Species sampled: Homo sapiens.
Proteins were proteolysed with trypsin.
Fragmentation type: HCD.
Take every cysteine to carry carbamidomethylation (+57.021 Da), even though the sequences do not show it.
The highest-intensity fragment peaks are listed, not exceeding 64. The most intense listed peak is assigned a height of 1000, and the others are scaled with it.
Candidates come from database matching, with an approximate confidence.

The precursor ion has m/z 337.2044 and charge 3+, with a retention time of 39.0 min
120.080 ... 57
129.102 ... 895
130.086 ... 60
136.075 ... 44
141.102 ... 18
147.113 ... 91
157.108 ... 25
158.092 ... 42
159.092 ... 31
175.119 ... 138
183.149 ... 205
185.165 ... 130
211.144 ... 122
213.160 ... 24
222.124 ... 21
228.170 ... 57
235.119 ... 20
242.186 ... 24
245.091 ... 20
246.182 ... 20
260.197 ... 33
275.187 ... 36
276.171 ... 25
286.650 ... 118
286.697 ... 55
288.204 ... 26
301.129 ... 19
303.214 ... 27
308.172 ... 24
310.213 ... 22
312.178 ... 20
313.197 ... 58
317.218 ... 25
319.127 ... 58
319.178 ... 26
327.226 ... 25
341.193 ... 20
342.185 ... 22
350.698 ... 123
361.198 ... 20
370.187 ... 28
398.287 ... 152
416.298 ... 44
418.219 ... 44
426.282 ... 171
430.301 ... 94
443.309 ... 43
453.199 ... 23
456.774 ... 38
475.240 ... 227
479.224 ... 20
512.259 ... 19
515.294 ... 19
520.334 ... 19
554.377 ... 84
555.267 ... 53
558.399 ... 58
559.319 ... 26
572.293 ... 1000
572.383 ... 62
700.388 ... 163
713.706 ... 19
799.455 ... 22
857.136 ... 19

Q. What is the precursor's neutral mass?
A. With 1.00728 as the proton mass, (m/z − 1.00728) × 3 = 1008.591 Da.

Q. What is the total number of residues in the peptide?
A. 9 residues long.

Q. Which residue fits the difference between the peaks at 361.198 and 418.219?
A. The step is 57.021; glycine (G) has residue mass 57.021 and matches it.

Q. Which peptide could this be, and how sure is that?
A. PLVKPGGWR
How sure: almost certain, 99%

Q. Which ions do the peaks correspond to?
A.
ion	m/z
y1-H2O	157.11
y1-NH3	158.09
imm W	159.09
y1	175.12
a2	183.15
internal LV-CO	185.17
b2	211.14
internal LV	213.16
internal VK	228.17
y5 2+	286.65
internal GGW	301.13
b3	310.21
y6-NH3 2+	342.19
y6 2+	350.70
y2	361.20
y3	418.22
y8 2+	456.77
y4	475.24
y5-NH3	555.27
y5	572.29
y6	700.39
y7	799.46

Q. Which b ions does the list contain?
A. b2 and b3.

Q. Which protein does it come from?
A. Eukaryotic translation initiation factor 3 subunit A (EIF3A, Q14152), residues 1171 to 1179.

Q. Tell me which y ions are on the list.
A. y1, y2, y3, y4, y5, y6, y7 and y8.

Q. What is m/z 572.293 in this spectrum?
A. The peak at m/z 572.293 is y5: the last 5 residues (PGGWR), charge 1+.